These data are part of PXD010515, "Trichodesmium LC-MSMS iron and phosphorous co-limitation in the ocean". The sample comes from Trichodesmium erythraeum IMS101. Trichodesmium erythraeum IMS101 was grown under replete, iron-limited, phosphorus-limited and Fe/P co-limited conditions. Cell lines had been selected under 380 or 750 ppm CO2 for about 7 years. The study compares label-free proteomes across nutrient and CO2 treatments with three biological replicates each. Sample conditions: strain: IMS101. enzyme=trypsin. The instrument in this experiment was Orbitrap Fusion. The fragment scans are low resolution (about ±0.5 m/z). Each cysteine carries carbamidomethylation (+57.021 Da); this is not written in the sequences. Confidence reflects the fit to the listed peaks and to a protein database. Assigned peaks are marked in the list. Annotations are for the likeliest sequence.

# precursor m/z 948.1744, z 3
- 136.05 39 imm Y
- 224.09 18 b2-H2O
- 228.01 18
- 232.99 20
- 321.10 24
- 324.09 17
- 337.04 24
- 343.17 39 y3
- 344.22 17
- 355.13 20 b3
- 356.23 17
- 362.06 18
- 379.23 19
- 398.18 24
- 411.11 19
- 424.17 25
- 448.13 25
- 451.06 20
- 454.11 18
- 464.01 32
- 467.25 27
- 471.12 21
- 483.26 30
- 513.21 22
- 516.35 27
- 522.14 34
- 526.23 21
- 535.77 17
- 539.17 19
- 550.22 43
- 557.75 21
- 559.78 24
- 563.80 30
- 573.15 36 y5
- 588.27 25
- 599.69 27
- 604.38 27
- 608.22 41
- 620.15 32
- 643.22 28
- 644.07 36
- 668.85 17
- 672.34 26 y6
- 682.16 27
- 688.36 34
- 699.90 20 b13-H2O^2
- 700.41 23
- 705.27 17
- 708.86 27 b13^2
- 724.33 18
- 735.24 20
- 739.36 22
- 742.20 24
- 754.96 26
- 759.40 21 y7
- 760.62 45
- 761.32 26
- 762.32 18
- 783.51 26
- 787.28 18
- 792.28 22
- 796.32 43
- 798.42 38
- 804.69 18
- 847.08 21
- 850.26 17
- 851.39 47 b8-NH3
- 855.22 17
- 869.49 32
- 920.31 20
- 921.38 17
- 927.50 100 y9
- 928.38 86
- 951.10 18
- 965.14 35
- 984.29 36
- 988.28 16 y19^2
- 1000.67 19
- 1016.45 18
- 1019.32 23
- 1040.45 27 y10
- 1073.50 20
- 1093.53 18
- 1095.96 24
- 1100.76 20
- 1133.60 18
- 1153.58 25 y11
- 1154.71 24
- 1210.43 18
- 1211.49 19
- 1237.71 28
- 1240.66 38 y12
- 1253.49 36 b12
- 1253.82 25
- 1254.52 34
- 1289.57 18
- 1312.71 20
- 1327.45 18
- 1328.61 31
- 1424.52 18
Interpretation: QLLEAELAEAANYVSSLLPASVTEPVK
Confidence in the match: 0.90
Monoisotopic mass: 2841.5012 Da | Intensity explained: 21% | Cleavages seen: 12 of 26 | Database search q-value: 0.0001 | Taxon: Trichodesmium erythraeum | Precursor neutral mass: 2841.501 Da | Order taken from the database: Q1-L3, E4-A8, E9-N12, V14-S15, P19-A20, T23-E24, P25-K27